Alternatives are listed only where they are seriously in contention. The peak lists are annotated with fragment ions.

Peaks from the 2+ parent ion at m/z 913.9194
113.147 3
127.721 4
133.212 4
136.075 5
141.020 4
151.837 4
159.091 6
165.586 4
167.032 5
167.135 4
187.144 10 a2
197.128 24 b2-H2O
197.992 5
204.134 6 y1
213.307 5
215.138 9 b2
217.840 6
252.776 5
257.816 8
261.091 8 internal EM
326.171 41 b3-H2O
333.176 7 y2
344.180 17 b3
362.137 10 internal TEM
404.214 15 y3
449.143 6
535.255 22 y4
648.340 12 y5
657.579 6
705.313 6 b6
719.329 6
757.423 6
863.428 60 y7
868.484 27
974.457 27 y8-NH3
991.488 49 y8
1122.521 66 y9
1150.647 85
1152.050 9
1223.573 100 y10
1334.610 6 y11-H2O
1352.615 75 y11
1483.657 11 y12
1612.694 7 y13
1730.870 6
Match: LTEMETMQSQLMAEK[Carbamidomethyl] (prob. 65%); LTEMETMQSQLMAE[Carbamidomethyl]K (prob. 10%)
Localization is not certain.

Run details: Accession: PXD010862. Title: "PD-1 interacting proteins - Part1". This one is from Mus musculus. Protease for the digest: trypsin. Acquisition instrument: Orbitrap Fusion Lumos. Note that fragments of known charge are reported as if singly charged.